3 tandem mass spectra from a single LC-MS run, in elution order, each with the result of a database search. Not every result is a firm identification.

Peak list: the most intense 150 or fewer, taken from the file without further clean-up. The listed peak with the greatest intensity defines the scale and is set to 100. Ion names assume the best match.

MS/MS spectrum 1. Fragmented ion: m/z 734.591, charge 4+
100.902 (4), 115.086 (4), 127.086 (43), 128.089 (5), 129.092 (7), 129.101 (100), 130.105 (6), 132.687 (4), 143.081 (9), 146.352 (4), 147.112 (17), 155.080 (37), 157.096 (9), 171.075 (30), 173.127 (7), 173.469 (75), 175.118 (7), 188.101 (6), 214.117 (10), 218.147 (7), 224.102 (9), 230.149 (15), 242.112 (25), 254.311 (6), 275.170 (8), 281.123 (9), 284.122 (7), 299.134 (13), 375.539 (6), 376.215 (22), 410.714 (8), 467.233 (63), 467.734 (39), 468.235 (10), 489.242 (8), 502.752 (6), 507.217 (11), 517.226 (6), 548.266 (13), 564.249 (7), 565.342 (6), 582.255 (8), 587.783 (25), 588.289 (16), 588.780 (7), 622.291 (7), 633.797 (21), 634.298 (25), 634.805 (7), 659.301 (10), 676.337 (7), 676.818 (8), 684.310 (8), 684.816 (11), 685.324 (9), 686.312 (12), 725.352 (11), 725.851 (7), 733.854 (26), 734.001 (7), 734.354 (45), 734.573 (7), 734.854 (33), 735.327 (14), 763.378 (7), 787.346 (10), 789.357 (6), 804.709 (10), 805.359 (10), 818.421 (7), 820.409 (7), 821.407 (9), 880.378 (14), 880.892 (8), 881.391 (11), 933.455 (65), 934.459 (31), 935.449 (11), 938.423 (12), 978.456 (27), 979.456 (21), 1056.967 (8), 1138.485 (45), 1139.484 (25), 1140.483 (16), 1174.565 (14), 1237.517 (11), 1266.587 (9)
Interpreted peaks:
* 147.112 = y(1) +K
* 218.147 = y(2) +A
* 275.170 = y(3) +G
* 376.215 = y(4) +T
* 548.266 = y(6) +GD
* 763.378 = y(8) +SK
* 820.409 = y(9) +G
* 410.714 = y(9)^2
* 155.080 = b(2) +GP
* 242.112 = b(3) +S
* 299.134 = b(4) +G
* 129.101 = y(1)-18
* 224.102 = b(3)-18
* 281.123 = b(4)-18
* 507.217 = b(6)-17
* 127.086 = a(2)
* 214.117 = a(3)
* 284.122 = internal-GEP
* 128.089 = a(2)+i
* 130.105 = y(1)-18+i
* 821.407 = y(9)+i
Best match: GPSGPQGPGGPPGPKGNS(+79.97)GEPGAPGSKGDTGAK via the M+1 peak
ID confidence: 0.80
Runners-up: GPSGPQGPGGPPGPKGNS(+79.97)GPEGAPGSKGDTGAK via the M+1 peak - 0.05; anything else - 0.15
The peaks leave doubt about the order of one residue pair.

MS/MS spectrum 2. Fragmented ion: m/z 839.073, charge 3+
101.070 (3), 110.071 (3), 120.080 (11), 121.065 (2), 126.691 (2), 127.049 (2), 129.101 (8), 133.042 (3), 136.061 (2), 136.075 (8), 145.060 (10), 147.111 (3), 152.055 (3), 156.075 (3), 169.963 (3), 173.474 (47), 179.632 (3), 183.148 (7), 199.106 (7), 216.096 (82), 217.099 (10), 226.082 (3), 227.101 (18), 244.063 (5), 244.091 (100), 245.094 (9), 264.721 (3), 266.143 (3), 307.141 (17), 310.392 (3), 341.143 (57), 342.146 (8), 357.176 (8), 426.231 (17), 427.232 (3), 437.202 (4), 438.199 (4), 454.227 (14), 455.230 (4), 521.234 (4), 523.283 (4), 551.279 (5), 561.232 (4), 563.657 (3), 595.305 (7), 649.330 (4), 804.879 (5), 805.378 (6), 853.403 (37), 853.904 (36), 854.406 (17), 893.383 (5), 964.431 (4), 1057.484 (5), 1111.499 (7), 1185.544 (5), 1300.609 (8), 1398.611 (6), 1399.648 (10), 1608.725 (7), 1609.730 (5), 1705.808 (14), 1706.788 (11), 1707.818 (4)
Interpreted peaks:
* 147.111 = y(1) +K
* 307.141 = y(2) +C(+57.02)
* 521.234 = y(4) +DV
* 649.330 = y(5) +K
* 964.431 = y(8) +AED
* 1111.499 = y(9) +F
* 1398.611 = y(12) +TAD
* 804.879 = y(14)^2 +PL
* 1705.808 = y(15) +P
* 853.403 = y(15)^2
* 244.091 = b(2) +D(+57.02)A
* 357.176 = b(3) +I
* 454.227 = b(4) +P
* 129.101 = y(1)-18
* 438.199 = y(7)-18^2
* 226.082 = b(2)-18
* 145.060 = a(1)
* 216.096 = a(2)
* 426.231 = a(4)
* 199.106 = internal-PE-28
* 227.101 = internal-PE
* 341.143 = internal-PEN
* 551.279 = internal-PENLP
* 595.305 = internal-PPLTAD
* 120.080 = F immonium
* 133.042 = C(cam) immonium
* 217.099 = a(2)+i
* 245.094 = b(2)+i
* 342.146 = internal-PEN+i
* 427.232 = a(4)+i
* 455.230 = b(4)+i
* 805.378 = y(14)^2+i
* 853.904 = y(15)^2+i
* 854.406 = y(15)^2+2i
Best match: D(+57.02)AIPENLPPLTADFAEDKDVC(+57.02)K
ID confidence: 0.70
Runners-up: anything else - 0.30

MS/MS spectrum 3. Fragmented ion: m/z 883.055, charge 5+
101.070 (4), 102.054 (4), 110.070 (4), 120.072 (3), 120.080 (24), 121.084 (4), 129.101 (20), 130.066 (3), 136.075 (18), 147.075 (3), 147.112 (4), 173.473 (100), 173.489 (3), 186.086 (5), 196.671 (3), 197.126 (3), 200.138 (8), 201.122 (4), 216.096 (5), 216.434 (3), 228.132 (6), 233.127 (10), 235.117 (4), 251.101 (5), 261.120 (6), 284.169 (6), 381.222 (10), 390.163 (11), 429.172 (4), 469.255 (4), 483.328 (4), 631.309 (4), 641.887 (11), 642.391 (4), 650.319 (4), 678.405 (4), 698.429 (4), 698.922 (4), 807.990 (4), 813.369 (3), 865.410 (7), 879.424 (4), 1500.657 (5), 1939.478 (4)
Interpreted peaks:
* 147.112 = y(1) +K
* 284.169 = y(2) +H
* 381.222 = y(3) +P
* 631.309 = y(5) +YS
* 865.410 = y(7) +SF
* 1500.657 = y(13)
* 483.328 = b(5)
* 641.887 = b(12)^2
* 698.429 = b(13)^2 +I
* 129.101 = y(1)-18
* 390.163 = internal-PYE
* 101.070 = Q immonium
* 102.054 = E immonium
* 110.070 = H immonium
* 120.080 = F immonium
* 136.075 = Y immonium
* 121.084 = F immonium+i
* 642.391 = b(12)^2+i
Best match: AAKVIKTLTEINIAFLPYESQVYSLDSADSFQSFYSPHK via the M+3 peak
ID confidence: 0.60
Runners-up: anything else - 0.40

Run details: The sample under study is from Homo sapiens. Recorded for this sample: material: brain, frontal cortex; hemisphere: right; extract: TiO2 phosphopeptide enrichment. Proteins were subjected to digestion with trypsin. Tandem mass spectra were obtained on Orbitrap Fusion by means of HCD fragmentation.